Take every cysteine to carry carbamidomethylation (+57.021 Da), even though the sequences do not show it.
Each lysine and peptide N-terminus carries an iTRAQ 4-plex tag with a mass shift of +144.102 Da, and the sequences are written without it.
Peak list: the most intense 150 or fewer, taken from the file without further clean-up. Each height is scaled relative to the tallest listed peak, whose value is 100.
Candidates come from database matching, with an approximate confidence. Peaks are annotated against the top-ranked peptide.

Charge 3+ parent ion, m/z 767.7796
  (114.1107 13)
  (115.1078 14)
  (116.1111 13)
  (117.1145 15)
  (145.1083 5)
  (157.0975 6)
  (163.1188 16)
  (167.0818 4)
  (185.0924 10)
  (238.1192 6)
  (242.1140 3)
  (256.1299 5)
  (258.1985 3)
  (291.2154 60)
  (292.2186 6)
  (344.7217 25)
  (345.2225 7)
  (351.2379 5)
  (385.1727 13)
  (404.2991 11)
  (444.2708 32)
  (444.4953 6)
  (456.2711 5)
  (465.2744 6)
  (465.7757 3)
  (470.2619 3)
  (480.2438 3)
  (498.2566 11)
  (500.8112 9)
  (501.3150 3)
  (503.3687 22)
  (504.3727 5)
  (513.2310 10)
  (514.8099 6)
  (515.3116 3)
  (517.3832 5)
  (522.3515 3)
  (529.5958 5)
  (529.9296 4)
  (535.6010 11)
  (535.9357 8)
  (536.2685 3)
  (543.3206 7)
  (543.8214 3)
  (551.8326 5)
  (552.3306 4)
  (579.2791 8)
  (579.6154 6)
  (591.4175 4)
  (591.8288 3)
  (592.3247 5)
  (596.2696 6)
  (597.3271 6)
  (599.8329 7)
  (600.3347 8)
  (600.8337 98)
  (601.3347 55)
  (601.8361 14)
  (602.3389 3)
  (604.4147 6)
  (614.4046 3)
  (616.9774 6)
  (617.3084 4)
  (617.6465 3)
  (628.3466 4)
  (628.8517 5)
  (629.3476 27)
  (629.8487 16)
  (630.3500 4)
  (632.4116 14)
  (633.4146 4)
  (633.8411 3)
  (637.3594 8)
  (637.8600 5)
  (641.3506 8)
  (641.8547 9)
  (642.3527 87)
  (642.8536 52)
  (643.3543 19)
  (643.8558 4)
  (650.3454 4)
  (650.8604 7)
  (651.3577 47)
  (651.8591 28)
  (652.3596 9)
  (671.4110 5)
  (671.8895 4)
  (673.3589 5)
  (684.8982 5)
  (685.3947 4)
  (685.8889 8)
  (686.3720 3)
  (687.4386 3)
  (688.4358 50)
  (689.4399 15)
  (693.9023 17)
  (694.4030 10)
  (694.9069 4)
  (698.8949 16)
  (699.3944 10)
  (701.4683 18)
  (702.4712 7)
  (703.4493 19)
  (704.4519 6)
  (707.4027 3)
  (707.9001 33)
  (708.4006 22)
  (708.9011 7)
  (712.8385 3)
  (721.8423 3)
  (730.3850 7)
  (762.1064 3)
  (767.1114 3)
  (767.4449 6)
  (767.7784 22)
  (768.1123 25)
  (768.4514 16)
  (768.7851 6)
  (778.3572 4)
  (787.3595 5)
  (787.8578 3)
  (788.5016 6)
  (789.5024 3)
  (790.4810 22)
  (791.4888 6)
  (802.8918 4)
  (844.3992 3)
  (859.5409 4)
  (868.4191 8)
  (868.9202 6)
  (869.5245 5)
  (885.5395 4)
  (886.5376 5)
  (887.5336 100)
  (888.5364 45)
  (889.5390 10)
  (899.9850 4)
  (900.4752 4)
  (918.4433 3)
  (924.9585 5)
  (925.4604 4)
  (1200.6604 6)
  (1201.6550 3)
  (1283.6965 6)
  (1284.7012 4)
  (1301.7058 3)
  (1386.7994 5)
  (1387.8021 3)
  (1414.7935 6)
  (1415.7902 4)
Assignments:
291.2154  y1
503.3687  y3
632.4116  y4
703.4493  y5
790.4810  y6
887.5336  y7
444.2708  y7²⁺
500.8112  y8²⁺
637.3594  y11²⁺
688.4358  b3
344.7217  b3²⁺
465.2744  b6²⁺
514.8099  b7²⁺
543.3206  b8²⁺
1200.6604  b9
600.8337  b9²⁺
1301.7058  b10
651.3577  b10²⁺
1414.7935  b11
707.9001  b11²⁺
899.9850  b15²⁺
614.4046  y4-H2O
869.5245  y7-H2O
600.3347  y10-NH3²⁺
628.8517  y11-NH3²⁺
671.4110  b3-NH3
456.2711  b6-H2O²⁺
591.8288  b9-H2O²⁺
592.3247  b9-NH3²⁺
1283.6965  b10-H2O
642.3527  b10-H2O²⁺
698.8949  b11-H2O²⁺
1386.7994  a11
767.7784  prec³⁺
157.0975  int VG
167.0818  int PS-H2O
185.0924  int PS
238.1192  int PSA-H2O
242.1140  int PGS
256.1299  int PSA
385.1727  int PSAE
498.2566  int PSAEL
513.2310  int PGSVGD
597.3271  int PSAELV
145.1083  tag ion
114.1107  reporter ion
115.1078  reporter ion
116.1111  reporter ion
117.1145  reporter ion
292.2186  y1 M+1
345.2225  b3²⁺ M+1
465.7757  b6²⁺ M+1
501.3150  y8²⁺ M+1
504.3727  y3 M+1
515.3116  b7²⁺ M+1
543.8214  b8²⁺ M+1
601.3347  b9²⁺ M+1
601.8361  b9²⁺ M+2
602.3389  b9²⁺ M+3
633.4146  y4 M+1
637.8600  y11²⁺ M+1
642.8536  b10-H2O²⁺ M+1
643.3543  b10-H2O²⁺ M+2
643.8558  b10-H2O²⁺ M+3
651.8591  b10²⁺ M+1
652.3596  b10²⁺ M+2
689.4399  b3 M+1
699.3944  b11-H2O²⁺ M+1
704.4519  y5 M+1
708.4006  b11²⁺ M+1
708.9011  b11²⁺ M+2
768.1123  prec³⁺ M+1
768.4514  prec³⁺ M+2
768.7851  prec³⁺ M+3
791.4888  y6 M+1
888.5364  y7 M+1
889.5390  y7 M+2
900.4752  b15²⁺ M+1
1201.6550  b9 M+1
1284.7012  b10-H2O M+1
1387.8021  a11 M+1
1415.7902  b11 M+1
Interpretation: KRDPGSVGDTIPSAELVK, probability 99%
Calculated monoisotopic mass: 2300.3065 Da
Mass error: +4.5 ppm
Matched intensity: 76%
Cleavages seen: 12 of 17
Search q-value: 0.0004
From protein: Proteasome activator complex subunit 4 (PSME4, Q14997)
Location: 1741-1758
Precursor neutral mass: 2300.317 Da
Order not shown by the fragments: K1-D3, P4-S6, L16-V17

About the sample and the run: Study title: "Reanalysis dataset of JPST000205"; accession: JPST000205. The sample is from Homo sapiens. Conditions of this sample: strain: HCT116; material: cells; health: colorectal cancer; itraq mix: metastatic clone (116, 117) vs non-metastatic parent clone (114, 115). The protein sample was treated with trypsin for digestion. The measurements were made on LTQ Orbitrap Velos.